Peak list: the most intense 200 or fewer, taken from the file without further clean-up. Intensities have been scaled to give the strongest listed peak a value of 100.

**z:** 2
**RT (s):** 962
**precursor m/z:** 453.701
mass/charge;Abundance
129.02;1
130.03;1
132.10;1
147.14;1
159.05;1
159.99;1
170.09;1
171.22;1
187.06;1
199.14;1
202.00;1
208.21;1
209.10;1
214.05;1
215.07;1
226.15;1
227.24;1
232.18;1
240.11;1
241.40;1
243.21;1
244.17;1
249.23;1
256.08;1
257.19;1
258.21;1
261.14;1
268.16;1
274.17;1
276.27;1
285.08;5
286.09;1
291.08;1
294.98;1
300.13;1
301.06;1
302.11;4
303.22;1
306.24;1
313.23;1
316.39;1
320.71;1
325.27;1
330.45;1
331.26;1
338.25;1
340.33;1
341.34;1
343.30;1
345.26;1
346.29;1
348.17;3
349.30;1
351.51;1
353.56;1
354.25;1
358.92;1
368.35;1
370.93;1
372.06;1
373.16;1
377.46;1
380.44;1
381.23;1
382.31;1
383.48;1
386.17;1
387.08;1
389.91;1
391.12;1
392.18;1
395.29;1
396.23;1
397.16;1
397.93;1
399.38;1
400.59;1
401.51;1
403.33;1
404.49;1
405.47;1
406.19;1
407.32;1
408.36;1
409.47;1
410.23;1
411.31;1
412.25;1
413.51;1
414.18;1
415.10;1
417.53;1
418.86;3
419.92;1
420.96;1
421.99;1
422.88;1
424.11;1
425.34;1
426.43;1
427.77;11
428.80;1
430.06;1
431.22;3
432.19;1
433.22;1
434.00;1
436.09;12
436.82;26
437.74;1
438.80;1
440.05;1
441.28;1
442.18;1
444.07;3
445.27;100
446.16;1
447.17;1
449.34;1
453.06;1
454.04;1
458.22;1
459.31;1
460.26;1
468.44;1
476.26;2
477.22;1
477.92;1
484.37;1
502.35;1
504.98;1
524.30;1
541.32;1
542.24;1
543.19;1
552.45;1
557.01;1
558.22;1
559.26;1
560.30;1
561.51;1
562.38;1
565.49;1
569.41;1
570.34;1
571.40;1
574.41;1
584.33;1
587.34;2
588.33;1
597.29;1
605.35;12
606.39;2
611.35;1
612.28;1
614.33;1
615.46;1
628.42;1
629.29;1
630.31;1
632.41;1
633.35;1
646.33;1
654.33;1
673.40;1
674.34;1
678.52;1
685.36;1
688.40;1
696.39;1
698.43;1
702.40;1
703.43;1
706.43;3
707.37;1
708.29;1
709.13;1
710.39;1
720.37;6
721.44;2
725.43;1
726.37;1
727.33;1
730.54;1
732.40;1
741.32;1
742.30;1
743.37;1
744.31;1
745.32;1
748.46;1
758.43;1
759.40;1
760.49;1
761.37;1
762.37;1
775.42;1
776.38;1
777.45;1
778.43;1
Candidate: WDEQSNK
Estimated confidence: 99%
Other contenders: nothing close
Modifications: none | Explained intensity: 15% | Protein: Listeria/Bacterioides repeat-containing protein (SAMN02745229_03511, A0A1M6DFM6) | Protein positions: 1370-1376 | Species: Butyrivibrio fibrisolvens
Fragment assignments: b2-NH3+ 285.08, b2+ 302.11, y3+ 348.17, b3+ 431.22, b3+ 13C 432.19, y4+ 476.26, y4+ 13C 477.22, y5+ 605.35, y5+ 13C 606.39, y6+ 720.37, y6+ 13C 721.44

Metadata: Seven gut bacterial species were grown in YCFA medium with wheat straw fiber or fructose as single cultures, pairwise cultures and four-member consortia to test how community partners reshape each species' proteome. Cell pellets and culture supernatants were profiled by GeLC-MS/MS or fractionated shotgun proteomics. The digest was prepared with trypsin. Fragmentation = CID. Low-resolution MS/MS; allow 0.5 m/z on fragment masses.